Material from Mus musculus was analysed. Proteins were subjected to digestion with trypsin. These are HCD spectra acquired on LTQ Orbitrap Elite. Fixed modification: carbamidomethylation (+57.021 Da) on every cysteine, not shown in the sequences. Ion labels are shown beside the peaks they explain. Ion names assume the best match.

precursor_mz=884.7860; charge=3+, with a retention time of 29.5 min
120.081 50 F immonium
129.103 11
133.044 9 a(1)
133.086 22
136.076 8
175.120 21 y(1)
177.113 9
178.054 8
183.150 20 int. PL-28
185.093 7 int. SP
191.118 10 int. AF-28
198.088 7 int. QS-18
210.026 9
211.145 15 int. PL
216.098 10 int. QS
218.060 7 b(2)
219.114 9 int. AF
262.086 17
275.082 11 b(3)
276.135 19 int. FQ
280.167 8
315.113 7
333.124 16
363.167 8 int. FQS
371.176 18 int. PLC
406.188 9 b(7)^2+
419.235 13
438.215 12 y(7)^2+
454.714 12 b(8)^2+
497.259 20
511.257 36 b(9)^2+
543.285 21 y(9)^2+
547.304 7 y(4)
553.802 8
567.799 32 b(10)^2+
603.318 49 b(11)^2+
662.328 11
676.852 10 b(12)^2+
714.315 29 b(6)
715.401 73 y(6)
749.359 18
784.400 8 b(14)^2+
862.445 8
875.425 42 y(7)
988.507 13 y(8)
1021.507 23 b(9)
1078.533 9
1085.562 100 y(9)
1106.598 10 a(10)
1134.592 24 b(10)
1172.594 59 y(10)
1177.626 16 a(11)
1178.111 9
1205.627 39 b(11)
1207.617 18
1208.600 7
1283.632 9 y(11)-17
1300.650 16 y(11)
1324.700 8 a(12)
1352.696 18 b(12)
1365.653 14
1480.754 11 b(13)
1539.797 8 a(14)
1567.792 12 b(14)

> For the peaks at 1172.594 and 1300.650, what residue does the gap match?
The gap amounts to 128.056; the matching residue is glutamine (Q) at residue mass 128.059.

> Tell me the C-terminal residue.
Arginine (R)

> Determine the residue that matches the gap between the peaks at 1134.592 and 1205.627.
A residue mass of 71.037, that of alanine (A), matches the observed gap of 71.035.

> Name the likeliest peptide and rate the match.
CGGPWRPPLIAFQSPLCPAQMIR (high, 99%)

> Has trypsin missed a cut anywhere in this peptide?
None present.

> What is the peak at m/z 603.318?
The signal at m/z 603.318 corresponds to b(11)^2+, namely the first 11 residues (CGGPWRPPLIA), charge 2+.

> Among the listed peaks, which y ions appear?
y1, y4, y6, y7, y8, y9, y10 and y11.